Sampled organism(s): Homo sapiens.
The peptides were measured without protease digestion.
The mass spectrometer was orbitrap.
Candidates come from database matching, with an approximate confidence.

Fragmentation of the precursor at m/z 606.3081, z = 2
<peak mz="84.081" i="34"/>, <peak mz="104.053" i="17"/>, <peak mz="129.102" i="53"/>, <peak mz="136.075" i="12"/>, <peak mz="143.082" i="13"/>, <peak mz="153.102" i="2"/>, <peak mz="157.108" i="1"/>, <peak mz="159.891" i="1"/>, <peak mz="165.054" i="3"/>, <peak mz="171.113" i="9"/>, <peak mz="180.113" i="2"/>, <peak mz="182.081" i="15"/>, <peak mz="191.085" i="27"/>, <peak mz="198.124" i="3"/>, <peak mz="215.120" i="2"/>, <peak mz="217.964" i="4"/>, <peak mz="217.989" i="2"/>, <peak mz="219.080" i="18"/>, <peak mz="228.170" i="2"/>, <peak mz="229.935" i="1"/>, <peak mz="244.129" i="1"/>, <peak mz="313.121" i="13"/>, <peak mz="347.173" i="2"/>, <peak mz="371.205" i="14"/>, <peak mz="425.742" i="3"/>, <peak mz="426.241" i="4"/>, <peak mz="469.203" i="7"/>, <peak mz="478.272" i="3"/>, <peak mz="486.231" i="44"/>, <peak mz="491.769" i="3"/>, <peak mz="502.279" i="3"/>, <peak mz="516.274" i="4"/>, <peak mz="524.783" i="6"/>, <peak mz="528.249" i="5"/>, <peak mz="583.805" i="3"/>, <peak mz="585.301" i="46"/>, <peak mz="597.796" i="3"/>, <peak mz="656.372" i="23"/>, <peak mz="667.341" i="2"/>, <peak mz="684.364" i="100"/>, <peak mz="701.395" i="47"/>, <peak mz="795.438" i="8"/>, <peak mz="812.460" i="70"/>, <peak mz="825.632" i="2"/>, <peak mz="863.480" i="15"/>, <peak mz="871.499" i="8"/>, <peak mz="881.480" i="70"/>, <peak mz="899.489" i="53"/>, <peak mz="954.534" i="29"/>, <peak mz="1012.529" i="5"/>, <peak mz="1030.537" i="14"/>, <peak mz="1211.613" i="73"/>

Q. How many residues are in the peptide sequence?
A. Residues: 10.

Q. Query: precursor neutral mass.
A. M = (m/z − 1.00728) × 2 = 1210.602 Da.

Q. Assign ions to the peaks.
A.
m/z 182.081: y1 +Y
m/z 313.121: y2 +M
m/z 528.249: y4 +KS
m/z 371.205: b3 +RVD
m/z 486.231: b4 +D
m/z 585.301: b5 +V
m/z 684.364: b6 +V
m/z 812.460: b7 +K
m/z 899.489: b8 +S
m/z 1030.537: b9 +M
m/z 469.203: b4-NH3
m/z 667.341: b6-NH3
m/z 795.438: b7-NH3
m/z 881.480: b8-H2O
m/z 1012.529: b9-H2O
m/z 656.372: a6
m/z 871.499: a8
m/z 597.796: prec-NH3++
m/z 1211.613: prec
m/z 191.085: SM-CO internal
m/z 219.080: SM internal
m/z 228.170: VK internal
m/z 347.173: KSM internal
m/z 84.081: Imm-K-NH3
m/z 104.053: Imm-M
m/z 136.075: Imm-Y

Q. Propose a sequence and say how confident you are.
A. RVDDVVKSMY (99%)